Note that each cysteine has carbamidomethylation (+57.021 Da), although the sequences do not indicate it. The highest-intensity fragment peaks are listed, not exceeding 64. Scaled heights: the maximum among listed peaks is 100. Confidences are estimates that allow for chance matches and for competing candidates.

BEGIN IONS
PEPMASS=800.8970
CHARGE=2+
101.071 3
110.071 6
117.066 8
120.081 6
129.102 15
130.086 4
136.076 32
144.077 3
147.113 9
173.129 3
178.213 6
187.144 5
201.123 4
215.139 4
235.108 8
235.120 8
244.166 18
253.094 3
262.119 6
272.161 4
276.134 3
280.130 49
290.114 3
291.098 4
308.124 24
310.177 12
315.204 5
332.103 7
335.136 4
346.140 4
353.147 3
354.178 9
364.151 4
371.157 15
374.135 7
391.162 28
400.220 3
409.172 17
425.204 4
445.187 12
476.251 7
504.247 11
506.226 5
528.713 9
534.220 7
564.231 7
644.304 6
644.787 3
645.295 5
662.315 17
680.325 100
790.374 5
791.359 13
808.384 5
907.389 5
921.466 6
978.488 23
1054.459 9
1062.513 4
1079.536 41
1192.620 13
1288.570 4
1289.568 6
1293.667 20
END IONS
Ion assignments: -
Leading candidate: unknown

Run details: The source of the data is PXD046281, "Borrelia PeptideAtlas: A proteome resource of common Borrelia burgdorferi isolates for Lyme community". The sample was sourced from Borreliella burgdorferi. The sample: run type: fraction series; strain: B31-5A4; extract: total proteome, high pH reversed-phase fractionation; fraction: fraction 1.